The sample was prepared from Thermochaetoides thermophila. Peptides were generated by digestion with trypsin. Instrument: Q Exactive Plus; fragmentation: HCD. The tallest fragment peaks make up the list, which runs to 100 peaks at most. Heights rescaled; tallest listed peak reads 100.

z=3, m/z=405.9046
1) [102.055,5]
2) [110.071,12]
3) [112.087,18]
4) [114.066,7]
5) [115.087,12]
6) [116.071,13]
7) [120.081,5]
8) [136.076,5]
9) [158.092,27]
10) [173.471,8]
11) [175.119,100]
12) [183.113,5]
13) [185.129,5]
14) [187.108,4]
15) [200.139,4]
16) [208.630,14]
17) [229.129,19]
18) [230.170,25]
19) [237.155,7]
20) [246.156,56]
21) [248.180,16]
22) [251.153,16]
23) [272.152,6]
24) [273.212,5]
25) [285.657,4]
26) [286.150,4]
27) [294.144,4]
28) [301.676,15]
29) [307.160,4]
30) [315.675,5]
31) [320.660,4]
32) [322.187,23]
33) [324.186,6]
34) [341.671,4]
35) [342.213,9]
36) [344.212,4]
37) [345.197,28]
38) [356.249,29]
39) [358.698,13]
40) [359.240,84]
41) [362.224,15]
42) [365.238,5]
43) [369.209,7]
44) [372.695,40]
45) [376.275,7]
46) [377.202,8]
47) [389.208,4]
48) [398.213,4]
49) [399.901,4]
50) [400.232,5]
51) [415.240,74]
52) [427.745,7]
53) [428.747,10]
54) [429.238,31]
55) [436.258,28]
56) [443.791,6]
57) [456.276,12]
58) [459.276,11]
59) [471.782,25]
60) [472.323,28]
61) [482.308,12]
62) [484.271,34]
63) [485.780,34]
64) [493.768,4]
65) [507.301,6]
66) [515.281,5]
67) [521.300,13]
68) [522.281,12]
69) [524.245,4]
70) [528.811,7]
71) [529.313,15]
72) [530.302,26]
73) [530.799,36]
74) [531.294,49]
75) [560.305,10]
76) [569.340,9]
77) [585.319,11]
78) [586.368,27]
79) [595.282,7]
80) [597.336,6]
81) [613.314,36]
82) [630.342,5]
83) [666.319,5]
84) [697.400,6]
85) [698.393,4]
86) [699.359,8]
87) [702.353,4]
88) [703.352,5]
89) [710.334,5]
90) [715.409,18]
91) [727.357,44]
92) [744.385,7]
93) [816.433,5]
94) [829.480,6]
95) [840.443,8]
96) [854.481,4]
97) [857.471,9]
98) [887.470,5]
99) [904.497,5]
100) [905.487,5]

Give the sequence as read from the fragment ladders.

The precursor ion at m/z 405.9046 carries charge 3+, so its neutral mass is 1214.692 Da.

Starting from water plus a proton (19.018), the y series reads from the C-terminus:
y1 175.119: +156.101 = R
y2 246.156: +71.037 = A
y3 359.240: +113.084 = L/I
y4 472.323: +113.083 = L/I
y5 586.368: +114.045 = N
y6 715.409: +129.041 = E
From the last y ion up to MH+: 500.29 = a gap that fits D + R, after taking off the terminal +229.16 (order open)

Reading from the N-terminal end, the b series starts at a proton (1.007):
b1 345.197: +344.190 = D with the terminal +229.16
b3 630.342: +285.145 = a gap that fits E + R, or V + W (order open)
b4 744.385: +114.043 = N
b5 857.471: +113.086 = L/I
Last b ion to whole peptide (MH+, less water): 340.22 = a gap of unknown composition

Between the cleavages of b 345.197 and y 715.409, by the precursor mass: 156.10 = R

Calculated mass 1214.693 Da; matched peptide [TMT6plex]-DRENILAR. The steps do not tell L from I, so the letters chosen there are not shown by the ladders.

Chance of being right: 99%
Peak annotations: imm. E at 102.055 | imm. R-NH3 at 112.087 | y1-NH3+ at 158.092 | y1+ at 175.119 | int LA at 185.129 | y2-NH3+ at 229.129 | whole tag at 230.170 | y2+ at 246.156 | b2++ at 251.153 | int RE at 286.150 | b3-NH3++ at 307.160 | b3++ at 315.675 | y3-NH3+ at 342.213 | b1+ at 345.197 | y3+ at 359.240 | b4++ at 372.695 | parent-H2O+++ at 399.901 | parent-NH3+++ at 400.232 | y7-NH3++ at 427.745 | b5++ at 429.238 | y7++ at 436.258 | y4+ at 472.323 | b2-NH3+ at 484.271 | b6++ at 485.780 | b7++ at 521.300 | y5-NH3+ at 569.340 | y5+ at 586.368 | b3-NH3+ at 613.314 | b3+ at 630.342 | y6-H2O+ at 697.400 | y6+ at 715.409 | b4-NH3+ at 727.357 | b4+ at 744.385 | b5-NH3+ at 840.443 | y7-NH3+ at 854.481 | b5+ at 857.471